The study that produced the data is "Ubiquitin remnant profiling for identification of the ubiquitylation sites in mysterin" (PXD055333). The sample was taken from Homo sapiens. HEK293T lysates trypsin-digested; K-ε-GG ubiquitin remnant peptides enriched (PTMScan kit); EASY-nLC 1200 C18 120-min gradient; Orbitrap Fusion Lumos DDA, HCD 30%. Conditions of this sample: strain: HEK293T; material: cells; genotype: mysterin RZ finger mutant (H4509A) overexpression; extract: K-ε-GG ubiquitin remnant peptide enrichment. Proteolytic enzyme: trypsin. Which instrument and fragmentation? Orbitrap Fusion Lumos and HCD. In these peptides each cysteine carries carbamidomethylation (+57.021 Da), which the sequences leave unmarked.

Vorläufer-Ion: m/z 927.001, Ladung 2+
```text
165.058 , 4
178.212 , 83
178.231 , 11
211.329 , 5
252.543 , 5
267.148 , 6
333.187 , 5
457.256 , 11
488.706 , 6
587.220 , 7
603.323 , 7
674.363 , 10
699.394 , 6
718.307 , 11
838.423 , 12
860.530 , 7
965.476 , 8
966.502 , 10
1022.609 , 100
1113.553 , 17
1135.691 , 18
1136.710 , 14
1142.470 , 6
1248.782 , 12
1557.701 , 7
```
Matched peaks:
457.256  y4
699.394  y5
1022.609  y8
1135.691  y9
1248.782  y10
718.307  b6
587.220  b5-H2O
Possible peptides:
1) DVCTELLPLIK(+114.04)PQGR, 0.90
Modifications: a diglycine remnant of ubiquitin on K11
Calculated mass: 1851.9877 Da
Backbone bonds with an ion: 5 of 14
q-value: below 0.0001
Precursor neutral mass: 1851.987 Da